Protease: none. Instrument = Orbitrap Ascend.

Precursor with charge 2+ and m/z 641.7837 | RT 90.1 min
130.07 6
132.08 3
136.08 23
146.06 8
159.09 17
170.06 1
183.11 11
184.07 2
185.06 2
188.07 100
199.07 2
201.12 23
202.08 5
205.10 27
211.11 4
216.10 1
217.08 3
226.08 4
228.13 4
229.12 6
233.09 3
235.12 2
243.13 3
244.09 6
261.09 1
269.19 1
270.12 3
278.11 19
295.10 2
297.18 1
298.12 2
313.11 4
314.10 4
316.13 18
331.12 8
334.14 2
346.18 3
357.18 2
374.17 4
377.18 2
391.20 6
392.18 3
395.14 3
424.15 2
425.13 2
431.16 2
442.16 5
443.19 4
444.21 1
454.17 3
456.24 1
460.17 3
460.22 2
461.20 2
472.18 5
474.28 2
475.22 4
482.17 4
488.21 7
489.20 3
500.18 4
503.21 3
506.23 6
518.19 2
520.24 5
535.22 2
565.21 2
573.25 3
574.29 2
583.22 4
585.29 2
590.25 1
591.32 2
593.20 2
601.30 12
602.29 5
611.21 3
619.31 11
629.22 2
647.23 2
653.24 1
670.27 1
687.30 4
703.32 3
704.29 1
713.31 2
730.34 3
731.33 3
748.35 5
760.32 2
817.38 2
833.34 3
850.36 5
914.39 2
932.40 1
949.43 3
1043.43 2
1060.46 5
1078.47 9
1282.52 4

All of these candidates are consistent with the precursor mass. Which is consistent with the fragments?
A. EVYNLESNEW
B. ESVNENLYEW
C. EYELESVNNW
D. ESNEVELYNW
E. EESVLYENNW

The answer is EVYNLESNEW, option A.

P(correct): 0.99
Peaks accounted for: y1 at 205.10, y2 at 334.14, y4 at 535.22, b2 at 229.12, b3 at 392.18, b4 at 506.23, b5 at 619.31, b6 at 748.35, b8 at 949.43, b9 at 1078.47, y2-H2O at 316.13, y3-NH3 at 431.16, y4-NH3 at 518.19, y5-NH3 at 647.23, y6-NH3 at 760.32, b2-H2O at 211.11, b3-H2O at 374.17, b4-H2O at 488.21, b4-NH3 at 489.20, b5-H2O at 601.30, b5-NH3 at 602.29, b6-H2O at 730.34, b6-NH3 at 731.33, b7-H2O at 817.38, b8-NH3 at 932.40, b9-H2O at 1060.46, a2 at 201.12, a5 at 591.32, int ESN-H2O at 313.11, int ESN at 331.12, int NLE at 357.18, int VYN at 377.18, int YNL at 391.20, int NLES at 444.21, int ESNE at 460.17, int YNLE at 520.24, immonium Y at 136.08, immonium W at 159.09